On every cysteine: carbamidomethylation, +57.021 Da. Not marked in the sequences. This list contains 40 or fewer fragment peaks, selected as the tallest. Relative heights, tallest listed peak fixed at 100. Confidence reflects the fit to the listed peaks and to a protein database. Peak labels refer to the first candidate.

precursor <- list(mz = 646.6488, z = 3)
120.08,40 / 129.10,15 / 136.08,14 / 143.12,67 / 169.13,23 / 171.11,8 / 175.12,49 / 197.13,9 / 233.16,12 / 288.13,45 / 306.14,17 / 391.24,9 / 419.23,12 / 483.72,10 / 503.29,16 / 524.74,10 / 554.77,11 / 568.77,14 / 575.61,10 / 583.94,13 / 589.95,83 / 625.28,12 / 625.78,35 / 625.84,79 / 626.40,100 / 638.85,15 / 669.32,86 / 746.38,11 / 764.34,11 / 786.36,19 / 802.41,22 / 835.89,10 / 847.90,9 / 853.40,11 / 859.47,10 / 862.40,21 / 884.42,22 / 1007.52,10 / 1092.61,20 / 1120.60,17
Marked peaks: a2 = 143.12; b2 = 171.11; y1 = 175.12; y5 = 503.29; y17(3+) = 589.95; y15(2+) = 786.36; y8 = 802.41; y16(2+) = 835.89; y17(2+) = 884.42
Possible peptides:
1. GLPVALVTSMEPSDLSGAR and a calcium ion in place of two protons (+37.947 Da), position not fixed by the fragments, 40%

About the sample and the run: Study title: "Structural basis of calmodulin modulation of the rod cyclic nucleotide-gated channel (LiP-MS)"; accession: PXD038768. The sample derives from Bos taurus. The sample: material: rod outer segment membranes. Enzyme: trypsin. Mass spectrometer Orbitrap Exploris 480, fragmentation HCD.